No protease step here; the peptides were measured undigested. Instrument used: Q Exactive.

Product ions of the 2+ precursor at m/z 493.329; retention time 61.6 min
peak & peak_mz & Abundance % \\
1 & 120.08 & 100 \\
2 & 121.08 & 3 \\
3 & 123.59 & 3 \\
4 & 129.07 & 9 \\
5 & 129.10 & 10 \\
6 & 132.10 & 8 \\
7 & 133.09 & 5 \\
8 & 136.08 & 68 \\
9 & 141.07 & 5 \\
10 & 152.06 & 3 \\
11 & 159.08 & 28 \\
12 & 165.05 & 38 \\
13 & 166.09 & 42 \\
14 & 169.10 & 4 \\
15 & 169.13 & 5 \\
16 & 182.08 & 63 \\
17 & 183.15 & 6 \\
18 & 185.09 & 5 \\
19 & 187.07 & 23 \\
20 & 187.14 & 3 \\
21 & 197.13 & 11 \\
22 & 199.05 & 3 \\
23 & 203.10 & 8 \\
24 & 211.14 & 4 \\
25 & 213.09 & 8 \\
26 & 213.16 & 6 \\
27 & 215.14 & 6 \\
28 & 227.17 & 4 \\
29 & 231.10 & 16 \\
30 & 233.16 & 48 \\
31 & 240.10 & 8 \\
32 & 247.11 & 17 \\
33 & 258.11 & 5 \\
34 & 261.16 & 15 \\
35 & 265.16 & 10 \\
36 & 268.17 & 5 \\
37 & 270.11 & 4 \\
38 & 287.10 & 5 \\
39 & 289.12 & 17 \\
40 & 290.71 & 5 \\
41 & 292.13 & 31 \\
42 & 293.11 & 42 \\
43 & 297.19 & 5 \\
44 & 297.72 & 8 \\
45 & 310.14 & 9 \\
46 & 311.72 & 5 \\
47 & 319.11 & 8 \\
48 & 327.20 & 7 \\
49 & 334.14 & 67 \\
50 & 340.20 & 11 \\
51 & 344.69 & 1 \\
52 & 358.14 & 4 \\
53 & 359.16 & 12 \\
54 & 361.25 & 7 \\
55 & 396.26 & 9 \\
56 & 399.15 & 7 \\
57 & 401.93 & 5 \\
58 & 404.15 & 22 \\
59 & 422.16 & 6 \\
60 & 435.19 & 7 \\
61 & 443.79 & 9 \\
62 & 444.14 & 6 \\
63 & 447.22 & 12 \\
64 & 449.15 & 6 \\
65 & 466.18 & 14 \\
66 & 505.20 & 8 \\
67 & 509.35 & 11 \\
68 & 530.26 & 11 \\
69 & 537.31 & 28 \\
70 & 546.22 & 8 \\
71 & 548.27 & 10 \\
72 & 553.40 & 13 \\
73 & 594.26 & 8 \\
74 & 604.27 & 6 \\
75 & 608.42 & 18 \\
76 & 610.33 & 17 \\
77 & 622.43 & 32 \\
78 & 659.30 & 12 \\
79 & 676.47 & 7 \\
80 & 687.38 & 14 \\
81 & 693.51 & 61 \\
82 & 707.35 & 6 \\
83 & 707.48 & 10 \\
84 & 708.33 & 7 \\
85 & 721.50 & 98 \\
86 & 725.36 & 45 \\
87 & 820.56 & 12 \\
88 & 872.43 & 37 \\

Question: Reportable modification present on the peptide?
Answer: The answer is no.

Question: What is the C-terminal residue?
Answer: Phenylalanine, F.

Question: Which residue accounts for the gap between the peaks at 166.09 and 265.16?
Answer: Gap: 99.07 | Match: valine (V) | Residue mass: 99.07

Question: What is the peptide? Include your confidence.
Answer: VPAKVLLVF (very strong, 99%)

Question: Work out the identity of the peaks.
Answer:
ion	m/z
y(1)	166.09
y(2)	265.16
y(8)++	443.79
b(2)	197.13
b(3)	268.17
b(4)	396.26
b(6)	608.42
b(7)	721.50
b(7)++	361.25
b(8)	820.56
a(2)	169.13

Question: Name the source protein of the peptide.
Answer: Protein mab-21-like 3 (MAB21L3, Q8N8X9), residues 138 to 146.

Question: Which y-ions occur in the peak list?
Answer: y1, y2 and y8.

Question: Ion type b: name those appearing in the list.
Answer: b2, b3, b4, b6, b7 and b8.

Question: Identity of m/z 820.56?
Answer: m/z: 820.56 | Ion: b(8) | Description: the first 8 residues (VPAKVLLV), charge 1+